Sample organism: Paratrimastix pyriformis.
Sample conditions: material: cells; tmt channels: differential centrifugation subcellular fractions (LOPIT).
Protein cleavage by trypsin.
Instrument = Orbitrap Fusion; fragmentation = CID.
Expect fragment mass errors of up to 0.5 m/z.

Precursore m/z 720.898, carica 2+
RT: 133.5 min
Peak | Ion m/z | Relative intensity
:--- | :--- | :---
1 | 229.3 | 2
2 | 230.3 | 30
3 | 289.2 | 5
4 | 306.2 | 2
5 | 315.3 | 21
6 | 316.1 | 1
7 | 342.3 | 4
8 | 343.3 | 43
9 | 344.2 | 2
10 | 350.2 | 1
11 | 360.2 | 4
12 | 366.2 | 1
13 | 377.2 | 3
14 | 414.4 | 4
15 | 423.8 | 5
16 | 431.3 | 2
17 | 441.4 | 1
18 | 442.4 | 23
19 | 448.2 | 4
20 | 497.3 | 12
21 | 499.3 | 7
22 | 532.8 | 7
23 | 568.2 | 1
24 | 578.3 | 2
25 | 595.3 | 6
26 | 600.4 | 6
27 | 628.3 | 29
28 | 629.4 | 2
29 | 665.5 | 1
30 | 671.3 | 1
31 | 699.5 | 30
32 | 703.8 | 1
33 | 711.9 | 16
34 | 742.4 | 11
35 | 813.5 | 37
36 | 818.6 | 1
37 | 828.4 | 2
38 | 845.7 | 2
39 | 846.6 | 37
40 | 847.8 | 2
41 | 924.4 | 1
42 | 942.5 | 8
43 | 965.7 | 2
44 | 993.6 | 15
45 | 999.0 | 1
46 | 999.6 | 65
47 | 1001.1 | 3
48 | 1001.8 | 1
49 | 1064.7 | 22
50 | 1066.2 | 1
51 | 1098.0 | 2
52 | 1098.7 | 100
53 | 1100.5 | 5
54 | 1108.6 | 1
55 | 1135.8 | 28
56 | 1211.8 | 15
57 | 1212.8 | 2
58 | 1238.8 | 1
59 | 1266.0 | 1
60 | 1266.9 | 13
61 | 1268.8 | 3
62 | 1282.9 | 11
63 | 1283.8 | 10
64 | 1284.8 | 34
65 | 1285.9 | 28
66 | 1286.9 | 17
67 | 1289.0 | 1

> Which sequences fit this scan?
  (tmt)-IVGEAFFAAMR, 99%

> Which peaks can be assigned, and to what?
306.2 (y(2)), 377.2 (y(3)), 448.2 (y(4)), 595.3 (y(5)), 742.4 (y(6)), 813.5 (y(7)), 942.5 (y(8)), 999.6 (y(9)), 1098.7 (y(10)), 343.3 (b(1)), 442.4 (b(2)), 499.3 (b(3)), 628.3 (b(4)), 699.5 (b(5)), 846.6 (b(6)), 993.6 (b(7)), 1064.7 (b(8)), 1135.8 (b(9)), 1266.9 (b(10)), 289.2 (y(2)-NH3), 360.2 (y(3)-NH3), 578.3 (y(5)-NH3), 315.3 (a(1)), 414.4 (a(2)), 600.4 (a(4)), 965.7 (a(7)), 711.9 (p-H2O 2+), 629.4 (b(4) 13C), 847.8 (b(6) 13C)

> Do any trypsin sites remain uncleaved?
No missed sites.

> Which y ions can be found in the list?
y2, y3, y4, y5, y6, y7, y8, y9 and y10.

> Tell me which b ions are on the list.
b1, b2, b3, b4, b5, b6, b7, b8, b9 and b10.